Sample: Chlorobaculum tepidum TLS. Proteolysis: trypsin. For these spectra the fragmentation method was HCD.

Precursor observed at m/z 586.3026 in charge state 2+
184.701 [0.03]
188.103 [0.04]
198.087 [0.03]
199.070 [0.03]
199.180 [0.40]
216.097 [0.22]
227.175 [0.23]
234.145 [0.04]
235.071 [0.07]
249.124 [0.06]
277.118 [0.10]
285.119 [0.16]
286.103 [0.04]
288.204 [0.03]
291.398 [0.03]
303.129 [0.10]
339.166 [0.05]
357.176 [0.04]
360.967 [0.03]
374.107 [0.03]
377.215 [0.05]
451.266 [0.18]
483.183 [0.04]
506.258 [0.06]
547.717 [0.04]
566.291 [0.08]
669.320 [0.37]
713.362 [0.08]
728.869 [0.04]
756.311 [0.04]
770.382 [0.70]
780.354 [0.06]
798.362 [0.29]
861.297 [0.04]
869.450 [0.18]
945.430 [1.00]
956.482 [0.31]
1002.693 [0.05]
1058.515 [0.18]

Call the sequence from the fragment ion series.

Since the precursor at m/z 586.3026 has charge 2+, its neutral mass is 1170.591 Da.

y-ion ladder, read starting at the C-terminus, from H2O plus a proton (19.018):
y 377.215: +358.197 = a gap, not read here
y 506.258: +129.043 = E
y 669.320: +163.062 = Y
y 798.362: +129.042 = E
y 945.430: +147.068 = F
y 1058.515: +113.085 = L/I
From the final y ion to the full peptide (MH+): 113.08 = L/I

Result: LLFEYE(358.197 Da), incomplete where a mass is shown. L = Leu or Ile.

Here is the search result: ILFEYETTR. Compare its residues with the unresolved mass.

Gap 358.197 -> TTR (358.196)
Total: 1170.592 Da calculated, 1170.591 Da from the precursor.

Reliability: 99%
Matched peaks: a2 199.18, b2 227.18, FE-28 internal 249.12, FE internal 277.12, y3 377.22, y4 506.26, y5 669.32, y6-18 780.35, y6 798.36, y7 945.43, y8 1058.52
Apparently also in the isolation window: TNSVGFDYLR (2+, m/z 586.29): b2 216.10, y2 288.20, b3 303.13, y3 451.27, y4 566.29, y5 713.36, y6 770.38, y7 869.45, y8 956.48